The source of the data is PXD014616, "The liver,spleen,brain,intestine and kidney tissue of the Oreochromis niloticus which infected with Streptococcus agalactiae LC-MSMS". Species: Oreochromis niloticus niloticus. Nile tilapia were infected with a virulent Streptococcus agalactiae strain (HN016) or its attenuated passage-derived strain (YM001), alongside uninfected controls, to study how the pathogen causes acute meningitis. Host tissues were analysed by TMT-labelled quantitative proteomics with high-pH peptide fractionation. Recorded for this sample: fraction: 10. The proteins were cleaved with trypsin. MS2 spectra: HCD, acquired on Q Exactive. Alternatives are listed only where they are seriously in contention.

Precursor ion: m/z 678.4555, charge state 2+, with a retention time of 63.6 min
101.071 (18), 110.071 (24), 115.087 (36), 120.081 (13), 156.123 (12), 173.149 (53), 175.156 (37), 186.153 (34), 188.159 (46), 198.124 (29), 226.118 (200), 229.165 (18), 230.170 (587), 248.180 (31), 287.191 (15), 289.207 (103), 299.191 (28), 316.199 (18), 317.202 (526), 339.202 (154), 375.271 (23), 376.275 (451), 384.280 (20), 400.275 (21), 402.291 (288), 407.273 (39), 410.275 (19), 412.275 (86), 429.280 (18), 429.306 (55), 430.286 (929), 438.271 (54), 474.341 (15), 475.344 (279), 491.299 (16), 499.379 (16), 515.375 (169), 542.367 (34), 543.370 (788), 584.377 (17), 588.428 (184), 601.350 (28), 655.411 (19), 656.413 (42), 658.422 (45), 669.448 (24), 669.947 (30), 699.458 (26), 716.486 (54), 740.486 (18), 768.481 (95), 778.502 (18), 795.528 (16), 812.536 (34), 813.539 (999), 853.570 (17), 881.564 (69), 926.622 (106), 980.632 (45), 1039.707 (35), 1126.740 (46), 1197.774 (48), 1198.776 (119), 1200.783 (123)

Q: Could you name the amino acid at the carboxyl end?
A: K = lysine.

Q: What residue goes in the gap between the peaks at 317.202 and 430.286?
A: Here the gap is 113.084, a match for leucine or isoleucine (L/I) with its residue mass of 113.084.

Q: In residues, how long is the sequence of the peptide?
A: Number of residues: 8.

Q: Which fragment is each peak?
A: 376.275: y1 | 475.344: y2 | 588.428: y3 | 716.486: y4 | 813.539: y5 | 407.273: y5²⁺ | 926.622: y6 | 1039.707: y7 | 317.202: b1 | 430.286: b2 | 543.370: b3 | 768.481: b5 | 881.564: b6 | 980.632: b7 | 699.458: y4-NH3 | 412.275: b2-H2O | 289.207: a1 | 402.291: a2 | 515.375: a3 | 740.486: a5 | 853.570: a6 | 669.448: p-H2O²⁺ | 669.947: p-NH3²⁺ | 198.124: internal-PQ-CO | 226.118: internal-PQ | 339.202: internal-IPQ | 438.271: internal-PQIV | 101.071: immonium Q | 230.170: cleaved tag

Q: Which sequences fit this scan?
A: [TMT6plex]-SIIPQIVK[TMT6plex]
Match confidence: secure, 99%
Competing matches: none close